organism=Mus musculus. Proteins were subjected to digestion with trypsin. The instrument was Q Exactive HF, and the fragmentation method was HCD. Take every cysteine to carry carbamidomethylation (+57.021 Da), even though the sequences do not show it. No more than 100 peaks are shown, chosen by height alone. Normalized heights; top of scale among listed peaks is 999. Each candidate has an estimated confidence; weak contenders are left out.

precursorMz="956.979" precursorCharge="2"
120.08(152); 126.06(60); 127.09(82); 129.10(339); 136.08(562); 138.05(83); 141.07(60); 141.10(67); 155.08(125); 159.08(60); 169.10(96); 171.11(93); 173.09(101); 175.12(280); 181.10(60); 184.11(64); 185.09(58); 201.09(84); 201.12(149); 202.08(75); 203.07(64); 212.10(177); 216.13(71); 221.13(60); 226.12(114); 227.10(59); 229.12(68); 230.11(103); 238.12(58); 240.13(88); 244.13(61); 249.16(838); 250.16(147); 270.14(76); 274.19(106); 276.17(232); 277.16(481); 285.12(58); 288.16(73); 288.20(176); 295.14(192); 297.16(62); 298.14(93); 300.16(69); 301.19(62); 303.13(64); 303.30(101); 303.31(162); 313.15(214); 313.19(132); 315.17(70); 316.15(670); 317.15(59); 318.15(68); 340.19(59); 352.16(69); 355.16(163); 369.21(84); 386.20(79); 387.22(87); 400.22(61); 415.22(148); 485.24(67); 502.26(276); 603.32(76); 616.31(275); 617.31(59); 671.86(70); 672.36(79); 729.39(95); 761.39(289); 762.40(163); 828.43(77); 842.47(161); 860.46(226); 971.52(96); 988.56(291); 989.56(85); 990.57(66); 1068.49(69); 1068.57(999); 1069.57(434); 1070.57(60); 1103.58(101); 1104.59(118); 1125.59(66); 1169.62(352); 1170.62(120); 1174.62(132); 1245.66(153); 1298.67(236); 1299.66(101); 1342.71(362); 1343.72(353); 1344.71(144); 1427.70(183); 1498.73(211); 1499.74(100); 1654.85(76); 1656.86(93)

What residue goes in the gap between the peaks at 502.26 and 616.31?
They sit 114.05 apart, and that matches asparagine (N) (residue mass 114.04).

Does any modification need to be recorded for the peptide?
No.

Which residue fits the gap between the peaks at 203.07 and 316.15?
Gap 113.08: leucine or isoleucine (L/I), residue mass 113.08.

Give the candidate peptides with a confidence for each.
SDLVAEETPELLNPETR
P(correct): 0.99
Also possible: nothing close

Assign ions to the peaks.
y9 at 1068.57; b3 at 316.15; y9 13C at 1069.57; y10 at 1169.62; y1 at 175.12; y4 at 502.26; y5 at 616.31; y11 at 1298.67; y2 at 276.17; y13 at 1498.73; y12 at 1427.70; y7 at 842.47; b4 at 415.22; y10 13C at 1170.62; y11 13C at 1299.66; y13 13C at 1499.74; y8 at 971.52; y6 at 729.39; b3-H2O at 298.14; a4 at 387.22; a3 at 288.16; int VAE at 300.16; y4-NH3 at 485.24; b2 at 203.07; y9 13C2 at 1070.57; b3 13C at 317.15; y5 13C at 617.31; int PEL at 340.19

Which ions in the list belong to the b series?
b2, b3 and b4.

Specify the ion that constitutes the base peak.
What appears at m/z 1068.57 is y9, namely the last 9 residues (PELLNPETR), charge 1+.